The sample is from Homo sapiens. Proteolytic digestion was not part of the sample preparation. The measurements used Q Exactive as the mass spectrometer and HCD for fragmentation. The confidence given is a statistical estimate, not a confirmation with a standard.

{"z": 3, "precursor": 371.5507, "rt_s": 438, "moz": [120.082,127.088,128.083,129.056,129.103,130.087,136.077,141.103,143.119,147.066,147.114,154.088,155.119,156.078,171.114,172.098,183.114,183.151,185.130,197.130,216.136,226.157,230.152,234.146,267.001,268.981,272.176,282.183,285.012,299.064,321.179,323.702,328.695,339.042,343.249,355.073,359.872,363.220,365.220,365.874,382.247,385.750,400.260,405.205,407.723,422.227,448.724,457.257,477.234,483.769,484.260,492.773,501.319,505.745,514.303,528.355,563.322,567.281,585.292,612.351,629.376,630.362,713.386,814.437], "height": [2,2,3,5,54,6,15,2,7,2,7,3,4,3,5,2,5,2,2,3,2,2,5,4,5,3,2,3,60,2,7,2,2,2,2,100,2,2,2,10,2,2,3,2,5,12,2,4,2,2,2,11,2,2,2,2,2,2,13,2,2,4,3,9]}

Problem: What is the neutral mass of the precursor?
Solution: 1111.630 Da; that is (m/z − 1.00728) times 3.

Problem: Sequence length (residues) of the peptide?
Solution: Peptide length = 10 residues.

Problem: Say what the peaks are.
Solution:
  147.114 y1 +K
  234.146 y2 +S
  321.179 y3 +S
  422.227 y4 +T
  585.292 y5 +Y
  713.386 y6 +K
  814.437 y7 +T
  407.723 y7^2
  457.257 y8^2 +V
  492.773 y9^2 +A
  400.260 b4
  528.355 b5 +K
  483.769 b9^2
  129.103 y1-H2O
  130.087 y1-NH3
  216.136 y2-H2O
  405.205 y4-NH3
  567.281 y5-H2O
  484.260 y9-NH3^2
  183.114 b2-NH3
  282.183 b3-NH3
  141.103 b3-H2O^2
  382.247 b4-H2O
  365.874 precursor-NH3^3
  136.077 imm. Y

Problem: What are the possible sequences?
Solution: KAVTKYTSSK
ID confidence: firm

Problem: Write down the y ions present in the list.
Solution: y1, y2, y3, y4, y5, y6, y7, y8 and y9.